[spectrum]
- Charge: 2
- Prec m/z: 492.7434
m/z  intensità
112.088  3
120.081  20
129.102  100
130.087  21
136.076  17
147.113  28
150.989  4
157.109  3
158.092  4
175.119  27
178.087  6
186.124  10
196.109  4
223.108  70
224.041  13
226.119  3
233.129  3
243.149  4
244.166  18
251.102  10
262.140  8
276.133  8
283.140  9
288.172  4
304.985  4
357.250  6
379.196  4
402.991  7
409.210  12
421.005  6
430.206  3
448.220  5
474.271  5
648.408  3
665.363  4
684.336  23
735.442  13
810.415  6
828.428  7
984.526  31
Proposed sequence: DGKFQFDK (99%)
Modifications: none
Chemical formula: C45H65N11O14
Calculated monoisotopic mass: 983.4712 Da
Error: +1.0 ppm
Intensity explained: 43%
Backbone bonds with an ion: 5 of 7
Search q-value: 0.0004
Protein match: Ribonucleoside-diphosphate reductase subunit alpha (nrdE, P50620)
Protein positions: 21-28
Taxon: Bacillus subtilis
Precursor neutral mass: 983.472 Da
Residues whose order the peaks leave open: D1-K3
Marked peaks:
- y1-H2O, 129.102
- y1, 147.113
- y5, 684.336
- y1-NH3, 130.087
- Imm-F, 120.081
- y3, 409.210
- b3-H2O, 283.140
- y2, 262.140
- b4, 448.220
- b4-H2O, 430.206

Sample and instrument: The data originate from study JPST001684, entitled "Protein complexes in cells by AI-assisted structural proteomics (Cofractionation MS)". Material from Bacillus subtilis subsp. subtilis str. 168 was analysed. Sample conditions: strain: 168. Digestion: trypsin. The instrument was Q Exactive.